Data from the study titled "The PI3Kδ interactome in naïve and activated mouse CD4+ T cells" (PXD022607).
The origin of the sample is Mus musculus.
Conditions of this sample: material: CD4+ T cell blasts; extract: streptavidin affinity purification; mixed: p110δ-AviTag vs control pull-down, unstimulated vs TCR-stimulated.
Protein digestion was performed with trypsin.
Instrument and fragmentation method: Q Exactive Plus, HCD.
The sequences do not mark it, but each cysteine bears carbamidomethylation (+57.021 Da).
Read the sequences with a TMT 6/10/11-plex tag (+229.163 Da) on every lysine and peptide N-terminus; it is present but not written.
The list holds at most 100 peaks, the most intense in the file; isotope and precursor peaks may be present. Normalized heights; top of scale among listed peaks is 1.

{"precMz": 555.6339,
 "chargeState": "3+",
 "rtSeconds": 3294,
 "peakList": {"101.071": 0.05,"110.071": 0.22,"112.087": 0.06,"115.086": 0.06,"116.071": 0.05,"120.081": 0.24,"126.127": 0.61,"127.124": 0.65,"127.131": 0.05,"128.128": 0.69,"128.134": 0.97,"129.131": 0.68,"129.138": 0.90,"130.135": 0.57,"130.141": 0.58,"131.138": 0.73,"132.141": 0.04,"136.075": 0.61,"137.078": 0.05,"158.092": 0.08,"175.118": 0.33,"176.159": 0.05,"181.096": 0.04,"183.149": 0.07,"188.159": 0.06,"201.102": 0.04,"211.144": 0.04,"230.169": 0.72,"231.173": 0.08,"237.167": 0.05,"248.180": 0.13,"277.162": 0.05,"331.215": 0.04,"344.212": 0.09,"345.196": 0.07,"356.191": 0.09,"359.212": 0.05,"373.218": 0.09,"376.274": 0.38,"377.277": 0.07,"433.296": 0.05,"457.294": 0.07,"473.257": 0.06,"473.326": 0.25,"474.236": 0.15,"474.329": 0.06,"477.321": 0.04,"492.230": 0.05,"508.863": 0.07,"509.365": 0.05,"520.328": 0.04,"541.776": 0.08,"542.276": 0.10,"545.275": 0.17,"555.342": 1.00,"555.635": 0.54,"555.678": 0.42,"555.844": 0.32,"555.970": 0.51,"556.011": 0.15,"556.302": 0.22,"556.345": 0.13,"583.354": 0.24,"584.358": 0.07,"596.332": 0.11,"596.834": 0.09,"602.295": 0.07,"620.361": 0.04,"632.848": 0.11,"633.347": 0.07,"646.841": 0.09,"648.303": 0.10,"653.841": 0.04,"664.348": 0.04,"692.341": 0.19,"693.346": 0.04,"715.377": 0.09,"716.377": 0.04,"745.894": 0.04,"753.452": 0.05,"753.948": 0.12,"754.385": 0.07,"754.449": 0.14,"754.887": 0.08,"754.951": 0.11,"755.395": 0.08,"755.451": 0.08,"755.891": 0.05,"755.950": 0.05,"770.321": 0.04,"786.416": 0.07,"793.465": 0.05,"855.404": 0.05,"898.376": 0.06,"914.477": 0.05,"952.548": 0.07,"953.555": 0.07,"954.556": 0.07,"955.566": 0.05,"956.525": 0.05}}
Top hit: EDAFYARPLPTR, 0.99
Modifications: only the fixed ones; Species: Mus musculus
Fragment assignments: 175.118 y1 +R; 373.218 y3 +PT; 583.354 y5 +PL; 596.332 y10++; 653.841 y11++ +D; 359.212 b1 +E; 474.236 b2 +D; 545.275 b3 +A; 692.341 b4 +F; 855.404 b5 +Y; 541.776 b7++ +AR; 646.841 b9++ +PL; 745.894 b11++ +PT; 158.092 y1-NH3; 356.191 y3-NH3; 793.465 y7-NH3; 956.525 y8-NH3; 331.215 a1; 664.348 a4; 555.635 p+++; 112.087 imm. R-NH3; 120.081 imm. F; 136.075 imm. Y; 230.169 intact tag; 126.127 reporter; 127.124 reporter; 127.131 reporter; 128.128 reporter; 128.134 reporter; 129.131 reporter; 129.138 reporter; 130.135 reporter; 130.141 reporter; 131.138 reporter; 132.141 reporter M+1; 137.078 imm. Y M+1; 231.173 intact tag M+1; 555.970 p+++ M+1; 556.302 p+++ M+2; 584.358 y5 M+1; 596.834 y10++ M+1; 693.346 b4 M+1